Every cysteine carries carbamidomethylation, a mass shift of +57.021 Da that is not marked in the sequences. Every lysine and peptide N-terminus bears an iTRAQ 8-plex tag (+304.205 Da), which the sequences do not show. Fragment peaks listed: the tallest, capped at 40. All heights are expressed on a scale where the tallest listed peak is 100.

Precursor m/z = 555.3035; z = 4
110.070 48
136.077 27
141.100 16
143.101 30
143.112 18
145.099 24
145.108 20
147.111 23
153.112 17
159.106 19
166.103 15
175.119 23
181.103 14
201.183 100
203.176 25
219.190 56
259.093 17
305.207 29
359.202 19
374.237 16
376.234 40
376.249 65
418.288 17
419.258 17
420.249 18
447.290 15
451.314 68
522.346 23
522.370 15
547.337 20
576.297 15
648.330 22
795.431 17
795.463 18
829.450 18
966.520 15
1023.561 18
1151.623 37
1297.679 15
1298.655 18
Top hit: APAIGDHGQFPTLSAK
Probability: 90%
Calculated mass: 2217.2367 Da
Mass error: -23.3 ppm
Share of listed intensity explained: 31%
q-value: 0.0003
Taxon: Arachis hypogaea
Neutral mass: 2217.185 Da
Order not fixed by the main ion series: P2-H7, P11-S14
Identified fragments:
- y1, 451.314
- b1, 376.249
- imm H, 110.070
- b9, 1151.623
- y2, 522.346
- b8, 1023.561
- b10, 1298.655
- y13-NH3^2+, 829.450
- b7, 966.520
- b9^2+, 576.297

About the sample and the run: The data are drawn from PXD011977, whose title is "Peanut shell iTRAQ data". Taxon: Arachis hypogaea. Sample details: run type: fraction series; material: shell; extract: high-pH reversed-phase peptide fraction; itraq channels: mixed treatment conditions. Proteins were digested with trypsin. Data were collected on TripleTOF 5600.